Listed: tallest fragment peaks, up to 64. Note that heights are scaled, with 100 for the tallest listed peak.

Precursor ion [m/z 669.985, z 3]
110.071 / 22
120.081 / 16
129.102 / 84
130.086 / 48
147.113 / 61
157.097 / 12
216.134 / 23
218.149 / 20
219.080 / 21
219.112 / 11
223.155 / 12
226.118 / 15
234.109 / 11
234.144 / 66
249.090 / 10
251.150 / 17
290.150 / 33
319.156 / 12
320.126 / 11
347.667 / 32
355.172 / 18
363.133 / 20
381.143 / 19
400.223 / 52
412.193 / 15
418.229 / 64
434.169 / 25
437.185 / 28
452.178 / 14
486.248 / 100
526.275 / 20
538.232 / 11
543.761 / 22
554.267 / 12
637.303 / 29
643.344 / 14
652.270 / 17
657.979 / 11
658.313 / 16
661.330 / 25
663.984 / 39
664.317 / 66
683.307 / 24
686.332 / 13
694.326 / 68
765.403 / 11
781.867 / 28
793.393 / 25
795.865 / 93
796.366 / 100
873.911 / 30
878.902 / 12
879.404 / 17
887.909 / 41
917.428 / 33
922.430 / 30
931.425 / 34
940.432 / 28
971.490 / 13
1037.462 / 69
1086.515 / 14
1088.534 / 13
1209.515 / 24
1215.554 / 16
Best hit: [-17.0265]-QSRGPQGVEDGDRPQPSSK, probability 99%
Formula: C81H130N28O32; Monoisotopic mass: 2006.9406 Da; Bond coverage: 12 of 18; From protein: Corrinoid adenosyltransferase MMAB (MMAB, Q96EY8); Taxon: Homo sapiens; Observed mass: 2006.933 Da
Fragment matches:
110.071 / 22 "unassigned"
120.081 / 16 "unassigned"
129.102 / 84 "y_1-H2O"
130.086 / 48 "y_1-NH3"
147.113 / 61 "y_1"
157.097 / 12 "GV internal"
216.134 / 23 "y_2-H2O"
218.149 / 20 "unassigned"
219.080 / 21 "unassigned"
219.112 / 11 "unassigned"
223.155 / 12 "unassigned"
226.118 / 15 "PQ internal"
234.109 / 11 "unassigned"
234.144 / 66 "y_2"
249.090 / 10 "unassigned"
251.150 / 17 "unassigned"
290.150 / 33 "unassigned"
319.156 / 12 "b_6(2+)"
320.126 / 11 "unassigned"
347.667 / 32 "b_7(2+)"
355.172 / 18 "b_3"
363.133 / 20 "unassigned"
381.143 / 19 "unassigned"
400.223 / 52 "y_7(2+)"
412.193 / 15 "b_4"
418.229 / 64 "y_4"
434.169 / 25 "unassigned"
437.185 / 28 "unassigned"
452.178 / 14 "unassigned"
486.248 / 100 "y_9(2+)"
526.275 / 20 "unassigned"
538.232 / 11 "unassigned"
543.761 / 22 "y_10(2+)"
554.267 / 12 "unassigned"
637.303 / 29 "b_6"
643.344 / 14 "y_6"
652.270 / 17 "unassigned"
657.979 / 11 "unassigned"
658.313 / 16 "unassigned"
661.330 / 25 "unassigned"
663.984 / 39 "prec-H2O(3+)"
664.317 / 66 "prec-NH3(3+)"
683.307 / 24 "b_13(2+)"
686.332 / 13 "y_13(2+)"
694.326 / 68 "b_7"
765.403 / 11 "a_8"
781.867 / 28 "unassigned"
793.393 / 25 "b_8"
795.865 / 93 "b_15(2+)"
796.366 / 100 "b_15(2+) iso1"
873.911 / 30 "unassigned"
878.902 / 12 "b_17-H2O(2+)"
879.404 / 17 "b_17-H2O(2+) iso1"
887.909 / 41 "b_17(2+)"
917.428 / 33 "unassigned"
922.430 / 30 "b_9"
931.425 / 34 "b_18(2+)"
940.432 / 28 "unassigned"
971.490 / 13 "y_9"
1037.462 / 69 "b_10"
1086.515 / 14 "y_10"
1088.534 / 13 "unassigned"
1209.515 / 24 "b_12"
1215.554 / 16 "y_11"

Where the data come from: This sample is of Homo sapiens origin. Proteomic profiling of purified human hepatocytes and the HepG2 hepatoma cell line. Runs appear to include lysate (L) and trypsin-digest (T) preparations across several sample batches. Dissociation method: HCD.